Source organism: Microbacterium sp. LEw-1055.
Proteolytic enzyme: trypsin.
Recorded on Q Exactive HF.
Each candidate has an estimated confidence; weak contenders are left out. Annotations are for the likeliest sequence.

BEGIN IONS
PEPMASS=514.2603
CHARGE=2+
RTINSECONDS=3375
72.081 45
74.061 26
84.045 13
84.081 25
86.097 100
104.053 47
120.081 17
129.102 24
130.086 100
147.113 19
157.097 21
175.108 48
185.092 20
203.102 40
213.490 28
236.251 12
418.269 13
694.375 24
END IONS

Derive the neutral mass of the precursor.
1026.506 Da. Working: subtract the proton mass 1.00728 from the m/z, then multiply by 2.

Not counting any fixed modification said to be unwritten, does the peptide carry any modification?
No, none.

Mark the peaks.
mz,ion
147.113,y1 +K
418.269,y4 +TGI
694.375,y6 +FE
203.102,b2 +TT
129.102,y1-H2O
130.086,y1-NH3
185.092,b2-H2O
74.061,a1
175.108,a2
84.045,immonium E-H2O
84.081,immonium K-NH3
86.097,immonium L/I
104.053,immonium M
120.081,immonium F

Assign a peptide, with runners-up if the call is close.
TTMFETGIK (confident, 99%)

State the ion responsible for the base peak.
m/z 130.086 = y1-NH3; the last residue (K), charge 1+ after loss of ammonia.

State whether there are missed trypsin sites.
None were missed.